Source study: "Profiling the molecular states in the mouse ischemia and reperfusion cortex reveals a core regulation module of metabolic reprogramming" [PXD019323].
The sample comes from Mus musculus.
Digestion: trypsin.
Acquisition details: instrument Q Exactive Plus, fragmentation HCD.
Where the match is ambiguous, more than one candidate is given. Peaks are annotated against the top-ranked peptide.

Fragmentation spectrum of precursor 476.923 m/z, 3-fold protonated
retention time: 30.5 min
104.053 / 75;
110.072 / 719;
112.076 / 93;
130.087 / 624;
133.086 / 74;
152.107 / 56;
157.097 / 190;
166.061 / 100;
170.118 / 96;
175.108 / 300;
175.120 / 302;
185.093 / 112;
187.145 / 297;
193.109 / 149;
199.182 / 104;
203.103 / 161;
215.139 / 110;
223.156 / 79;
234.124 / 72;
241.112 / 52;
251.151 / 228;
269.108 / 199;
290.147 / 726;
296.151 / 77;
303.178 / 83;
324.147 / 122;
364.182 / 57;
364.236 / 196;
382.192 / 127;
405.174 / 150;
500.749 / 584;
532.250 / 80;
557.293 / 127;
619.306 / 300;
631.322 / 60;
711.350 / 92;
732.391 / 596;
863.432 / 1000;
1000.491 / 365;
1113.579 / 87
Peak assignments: 175.120 = y1 +R, 290.147 = y2 +D, 405.174 = y3 +D, 619.306 = y4 +K[+86.0368], 732.391 = y5 +L, 863.432 = y6 +M, 1000.491 = y7 +H, 500.749 = y7^2, 1113.579 = y8 +L, 557.293 = y8^2, 203.103 = b2 +TT, 185.093 = b2-H2O, 175.108 = a2, 187.145 = int(TL-CO), 215.139 = int(TL), 223.156 = int(LH-CO), 241.112 = int(HM-CO), 251.151 = int(LH), 269.108 = int(HM), 364.236 = int(LLH), 382.192 = int(LHM), 104.053 = Imm-M, 110.072 = Imm-H
Proposed peptide: TTLLHMLK[+86.0368]DDR
Reliability: 90%
Modifications: hydroxyisobutyrylation on K8
Formula: C61H105N17O20S
Share of listed intensity explained: 76%
Bonds covered: 9 of 10
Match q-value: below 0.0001